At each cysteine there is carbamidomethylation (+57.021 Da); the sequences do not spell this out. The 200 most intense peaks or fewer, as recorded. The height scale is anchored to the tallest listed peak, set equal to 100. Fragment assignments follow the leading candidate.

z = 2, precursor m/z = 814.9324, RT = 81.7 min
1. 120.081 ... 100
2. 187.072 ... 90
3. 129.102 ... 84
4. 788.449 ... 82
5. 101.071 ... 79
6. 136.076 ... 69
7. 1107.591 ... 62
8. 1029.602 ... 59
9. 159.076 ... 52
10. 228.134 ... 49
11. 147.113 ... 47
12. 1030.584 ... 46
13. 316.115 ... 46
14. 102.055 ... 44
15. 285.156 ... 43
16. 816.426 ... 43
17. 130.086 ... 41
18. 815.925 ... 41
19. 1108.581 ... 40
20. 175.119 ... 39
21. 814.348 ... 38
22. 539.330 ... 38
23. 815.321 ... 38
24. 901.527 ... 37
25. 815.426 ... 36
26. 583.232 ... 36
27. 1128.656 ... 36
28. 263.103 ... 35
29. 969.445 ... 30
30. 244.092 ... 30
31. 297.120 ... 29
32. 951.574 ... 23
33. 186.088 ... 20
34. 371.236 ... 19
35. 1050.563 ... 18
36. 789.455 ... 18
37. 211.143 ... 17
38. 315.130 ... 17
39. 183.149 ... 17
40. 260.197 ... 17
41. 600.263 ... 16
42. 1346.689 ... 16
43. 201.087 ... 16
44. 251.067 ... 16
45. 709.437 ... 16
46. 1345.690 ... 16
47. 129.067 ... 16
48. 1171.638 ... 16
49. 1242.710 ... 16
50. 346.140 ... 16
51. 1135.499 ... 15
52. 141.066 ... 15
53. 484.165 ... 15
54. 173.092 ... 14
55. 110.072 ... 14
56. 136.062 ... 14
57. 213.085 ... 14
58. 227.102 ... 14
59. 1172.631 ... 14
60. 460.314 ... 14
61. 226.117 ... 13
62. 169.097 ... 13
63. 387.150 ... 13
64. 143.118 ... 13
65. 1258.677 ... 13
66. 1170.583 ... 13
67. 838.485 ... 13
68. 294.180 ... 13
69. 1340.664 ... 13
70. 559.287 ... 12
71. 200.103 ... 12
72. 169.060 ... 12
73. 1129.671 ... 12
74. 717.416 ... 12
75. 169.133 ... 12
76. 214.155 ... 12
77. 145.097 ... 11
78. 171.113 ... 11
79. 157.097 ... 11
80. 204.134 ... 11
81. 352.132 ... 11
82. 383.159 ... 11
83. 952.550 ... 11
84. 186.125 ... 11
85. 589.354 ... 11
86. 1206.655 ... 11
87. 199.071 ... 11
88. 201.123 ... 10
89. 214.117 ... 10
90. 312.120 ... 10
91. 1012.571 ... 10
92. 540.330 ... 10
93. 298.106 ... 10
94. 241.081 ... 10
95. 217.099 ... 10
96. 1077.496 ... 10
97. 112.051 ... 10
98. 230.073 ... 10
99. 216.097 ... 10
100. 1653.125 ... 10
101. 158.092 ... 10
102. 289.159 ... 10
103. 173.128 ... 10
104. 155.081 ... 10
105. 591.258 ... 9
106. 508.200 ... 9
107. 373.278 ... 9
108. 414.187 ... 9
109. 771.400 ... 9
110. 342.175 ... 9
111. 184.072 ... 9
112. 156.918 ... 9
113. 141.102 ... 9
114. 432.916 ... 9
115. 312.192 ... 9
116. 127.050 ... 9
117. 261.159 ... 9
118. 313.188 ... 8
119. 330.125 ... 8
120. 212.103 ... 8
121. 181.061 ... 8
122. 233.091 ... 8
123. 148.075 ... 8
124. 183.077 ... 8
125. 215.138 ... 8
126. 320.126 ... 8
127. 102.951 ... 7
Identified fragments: imm(Q) = 101.071; imm(E) = 102.055; y1-H2O = 129.102; y1-NH3 = 130.086; y1 = 147.113; a2 = 159.076; b2-H2O = 169.060; b2 = 187.072; y2 = 260.197; internal ANV = 285.156; internal EAN-H2O = 297.120; b3-H2O = 298.106; internal QIA = 313.188; internal EAN = 315.130; b3 = 316.115; internal NVQ = 342.175; y3 = 373.278; b4 = 387.150; y4 = 460.314; b5-NH3 = 484.165; b6-NH3 = 583.232; y5 = 589.354; b6 = 600.263; y6 = 717.416; y7 = 788.449; y7 isotope = 789.455; y8 = 901.527; y9-NH3 = 1012.571; y9 = 1029.602; y10 = 1128.656; y11 = 1242.710
Best hit: GEEANVQIAQESLLK 90%
Modifications: none
Formula: C69H117N19O26
Monoisotopic mass: 1627.8417 Da
Precursor error: +5.2 ppm
Explained intensity: 37%
Cleavages seen: 13 of 14
Protein match: Fructose-bisphosphate aldolase (D9Q98_002570, A0A9D4TTS5)
Protein positions: 331-345
Observed mass: 1627.850 Da

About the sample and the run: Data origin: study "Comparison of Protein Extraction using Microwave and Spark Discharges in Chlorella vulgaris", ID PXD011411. Taxonomy: Chlorella vulgaris. Conditions of this sample: material: whole cells; treatment: spark discharge; extract: pellet; time: directly processed. Proteins were digested with trypsin. Recorded with HCD fragmentation (instrument: Q Exactive).